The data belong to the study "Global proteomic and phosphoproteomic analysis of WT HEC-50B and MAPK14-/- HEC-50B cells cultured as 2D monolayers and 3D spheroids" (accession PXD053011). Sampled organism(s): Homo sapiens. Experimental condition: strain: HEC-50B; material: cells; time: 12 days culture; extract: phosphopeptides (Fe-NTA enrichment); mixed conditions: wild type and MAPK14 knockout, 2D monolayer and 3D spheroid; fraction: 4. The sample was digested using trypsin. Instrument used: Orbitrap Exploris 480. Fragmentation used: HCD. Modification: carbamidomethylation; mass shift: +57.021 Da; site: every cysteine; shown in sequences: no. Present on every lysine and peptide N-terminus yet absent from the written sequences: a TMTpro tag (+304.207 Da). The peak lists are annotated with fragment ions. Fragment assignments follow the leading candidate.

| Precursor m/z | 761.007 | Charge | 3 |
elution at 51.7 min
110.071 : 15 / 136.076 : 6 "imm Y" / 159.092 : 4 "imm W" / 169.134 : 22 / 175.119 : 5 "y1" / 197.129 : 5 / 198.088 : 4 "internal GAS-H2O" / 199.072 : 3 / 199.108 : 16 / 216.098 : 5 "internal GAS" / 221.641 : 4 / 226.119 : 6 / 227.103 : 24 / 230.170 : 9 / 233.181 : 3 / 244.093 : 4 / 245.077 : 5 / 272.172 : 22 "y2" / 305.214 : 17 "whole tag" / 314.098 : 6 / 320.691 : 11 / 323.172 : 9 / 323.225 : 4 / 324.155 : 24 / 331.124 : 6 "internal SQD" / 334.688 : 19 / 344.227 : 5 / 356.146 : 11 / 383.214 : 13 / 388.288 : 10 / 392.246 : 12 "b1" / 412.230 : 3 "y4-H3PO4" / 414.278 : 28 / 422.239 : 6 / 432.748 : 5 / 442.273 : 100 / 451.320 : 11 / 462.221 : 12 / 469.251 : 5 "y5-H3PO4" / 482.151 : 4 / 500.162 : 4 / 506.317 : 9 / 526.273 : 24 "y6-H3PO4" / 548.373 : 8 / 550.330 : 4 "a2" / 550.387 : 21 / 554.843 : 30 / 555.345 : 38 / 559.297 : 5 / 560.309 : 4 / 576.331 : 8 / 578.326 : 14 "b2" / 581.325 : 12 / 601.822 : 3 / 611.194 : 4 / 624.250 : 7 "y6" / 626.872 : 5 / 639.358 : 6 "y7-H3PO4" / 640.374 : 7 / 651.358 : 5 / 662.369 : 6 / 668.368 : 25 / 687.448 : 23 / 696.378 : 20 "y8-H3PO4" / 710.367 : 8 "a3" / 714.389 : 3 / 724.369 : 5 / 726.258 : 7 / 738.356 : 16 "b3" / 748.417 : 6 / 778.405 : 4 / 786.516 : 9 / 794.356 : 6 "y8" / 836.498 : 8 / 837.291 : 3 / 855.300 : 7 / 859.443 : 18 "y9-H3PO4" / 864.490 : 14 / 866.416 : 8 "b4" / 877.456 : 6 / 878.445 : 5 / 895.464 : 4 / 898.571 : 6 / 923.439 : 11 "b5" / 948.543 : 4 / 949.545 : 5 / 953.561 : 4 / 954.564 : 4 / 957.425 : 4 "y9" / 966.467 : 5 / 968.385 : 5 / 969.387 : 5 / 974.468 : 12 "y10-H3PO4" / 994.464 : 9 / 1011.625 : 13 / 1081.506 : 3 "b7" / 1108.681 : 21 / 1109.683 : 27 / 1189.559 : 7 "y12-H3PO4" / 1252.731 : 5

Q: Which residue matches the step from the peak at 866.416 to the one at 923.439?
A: The residue mass of glycine (G) is 57.021, which matches the gap of 57.023.

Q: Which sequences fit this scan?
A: SWCQGASQDYGLGGAS(+79.97)PR
Estimated probability: 99%
Next best: none found

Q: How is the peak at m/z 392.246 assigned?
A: m/z 392.246 represents b1, namely the first residue (S), charge 1+.

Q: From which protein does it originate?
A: 182 kDa tankyrase-1-binding protein (TNKS1BP1, Q9C0C2), residues 747 to 764.

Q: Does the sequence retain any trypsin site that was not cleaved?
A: Missed cleavages: none.

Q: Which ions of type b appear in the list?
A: b1, b2, b3, b4, b5 and b7.